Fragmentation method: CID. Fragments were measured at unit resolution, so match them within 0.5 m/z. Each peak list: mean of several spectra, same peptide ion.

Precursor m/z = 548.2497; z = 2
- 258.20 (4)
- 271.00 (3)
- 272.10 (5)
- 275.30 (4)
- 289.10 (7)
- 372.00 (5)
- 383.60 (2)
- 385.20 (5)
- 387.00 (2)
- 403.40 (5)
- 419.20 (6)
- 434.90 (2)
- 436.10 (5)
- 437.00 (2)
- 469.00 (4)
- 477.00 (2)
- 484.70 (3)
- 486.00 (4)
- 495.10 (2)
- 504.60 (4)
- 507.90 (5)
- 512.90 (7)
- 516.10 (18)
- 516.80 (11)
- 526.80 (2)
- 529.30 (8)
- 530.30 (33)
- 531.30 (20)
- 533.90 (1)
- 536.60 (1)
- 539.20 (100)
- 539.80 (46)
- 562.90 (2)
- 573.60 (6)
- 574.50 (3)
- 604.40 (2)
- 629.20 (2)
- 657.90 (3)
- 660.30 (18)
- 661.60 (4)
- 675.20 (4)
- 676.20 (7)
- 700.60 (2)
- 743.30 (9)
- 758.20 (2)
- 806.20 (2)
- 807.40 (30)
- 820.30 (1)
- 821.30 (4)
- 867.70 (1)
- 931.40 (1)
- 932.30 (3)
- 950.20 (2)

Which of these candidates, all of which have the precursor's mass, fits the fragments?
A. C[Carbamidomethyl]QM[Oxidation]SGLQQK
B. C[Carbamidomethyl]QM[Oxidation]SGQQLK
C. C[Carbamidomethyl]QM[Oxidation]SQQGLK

Option A. Tally of matched b and y ions: 10 for A, 7 for B and 5 for C.

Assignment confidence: 99%
Fragment matches: y2 (275.30), y3 (403.40), y4 (516.10), y6 (660.30), y7 (807.40), b2 (289.10), b3 (436.10), b7 (821.30), y2-NH3 (258.20), y3-H2O (385.20), b2-H2O (271.00), b2-NH3 (272.10), b3-NH3 (419.20), b6-H2O (675.20), b6-NH3 (676.20), b8-NH3 (932.30), p-H2O^2 (539.20), b3 M+1 (437.00)